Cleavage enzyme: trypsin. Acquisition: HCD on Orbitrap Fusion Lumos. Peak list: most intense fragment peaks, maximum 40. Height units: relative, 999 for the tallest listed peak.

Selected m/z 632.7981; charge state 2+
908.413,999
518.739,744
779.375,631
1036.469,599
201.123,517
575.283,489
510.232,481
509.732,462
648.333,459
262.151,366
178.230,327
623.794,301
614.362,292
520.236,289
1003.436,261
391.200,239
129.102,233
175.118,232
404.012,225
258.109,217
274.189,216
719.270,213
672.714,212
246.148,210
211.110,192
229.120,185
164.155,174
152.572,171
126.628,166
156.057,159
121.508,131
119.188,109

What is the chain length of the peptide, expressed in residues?
It contains 10 residues.

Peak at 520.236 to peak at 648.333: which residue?
The residue matching the gap of 128.097 is lysine (K), residue mass 128.095.

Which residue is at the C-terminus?
Arginine, symbol R.

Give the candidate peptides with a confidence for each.
DLQEMKEESR
Confidence: 0.99
Next best: none in contention

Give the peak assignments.
  175.118 y1
  201.123 a2
  211.110 b2-H2O
  229.120 b2
  258.109 internal QE
  262.151 y2
  391.200 y3
  509.732 y8-H2O^2
  510.232 y8-NH3^2
  518.739 y8^2
  520.236 y4
  575.283 y9^2
  623.794 parent-H2O^2
  648.333 y5
  779.375 y6
  908.413 y7
  1003.436 b8
  1036.469 y8

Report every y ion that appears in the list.
y1, y2, y3, y4, y5, y6, y7, y8 and y9.

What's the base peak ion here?
m/z 908.413 is due to y7, that is, the last 7 residues (EMKEESR), charge 1+.

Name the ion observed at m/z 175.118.
The ion y1 accounts for m/z 175.118: the last residue (R), charge 1+.

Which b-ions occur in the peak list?
b2 and b8.